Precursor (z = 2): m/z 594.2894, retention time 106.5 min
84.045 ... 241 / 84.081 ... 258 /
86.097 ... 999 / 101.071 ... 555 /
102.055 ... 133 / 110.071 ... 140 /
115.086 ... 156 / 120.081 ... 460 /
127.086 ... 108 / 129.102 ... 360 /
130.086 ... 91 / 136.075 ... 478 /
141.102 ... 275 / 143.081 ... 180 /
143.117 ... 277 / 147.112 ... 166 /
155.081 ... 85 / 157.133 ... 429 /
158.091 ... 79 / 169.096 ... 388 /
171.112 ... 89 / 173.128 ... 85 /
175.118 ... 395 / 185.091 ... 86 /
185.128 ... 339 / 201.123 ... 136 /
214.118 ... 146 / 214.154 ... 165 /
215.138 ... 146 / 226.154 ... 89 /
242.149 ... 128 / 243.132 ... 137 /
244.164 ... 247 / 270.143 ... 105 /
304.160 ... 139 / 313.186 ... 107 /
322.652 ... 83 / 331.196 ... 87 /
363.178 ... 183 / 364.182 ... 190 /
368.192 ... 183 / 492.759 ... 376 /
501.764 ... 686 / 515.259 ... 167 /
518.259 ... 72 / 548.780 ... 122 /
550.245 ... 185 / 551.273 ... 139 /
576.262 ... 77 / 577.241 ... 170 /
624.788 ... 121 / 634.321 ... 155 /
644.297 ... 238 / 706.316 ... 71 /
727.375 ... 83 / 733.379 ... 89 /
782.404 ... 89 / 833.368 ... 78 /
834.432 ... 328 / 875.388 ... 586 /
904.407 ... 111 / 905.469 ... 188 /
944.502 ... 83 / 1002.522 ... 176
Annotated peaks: 175.118 (y1 +R), 304.160 (y2 +E), 518.259 (y4 +VD), 875.388 (y7 +PME), 185.128 (b2 +AL), 313.186 (b3 +Q), 158.091 (y1-NH3), 157.133 (a2), 84.045 (imm E-H2O), 86.097 (imm L/I), 101.071 (imm Q), 102.055 (imm E)
Proposed sequence: ALQPMEVDER
Posterior probability: 98%
Theoretical neutral mass: 1186.5652 Da; Bonds covered: 5 of 9; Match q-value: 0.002; Observed mass: 1186.564 Da; Order not shown by the fragments: A1-L2, P4-E6, V7-D8

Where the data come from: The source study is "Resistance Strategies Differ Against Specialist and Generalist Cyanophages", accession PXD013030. Recorded for this sample: organism: Synechococcus; treatment: cyanophage infection. The digestion used trypsin. The instrument in this experiment was Q Exactive; ions were fragmented by HCD.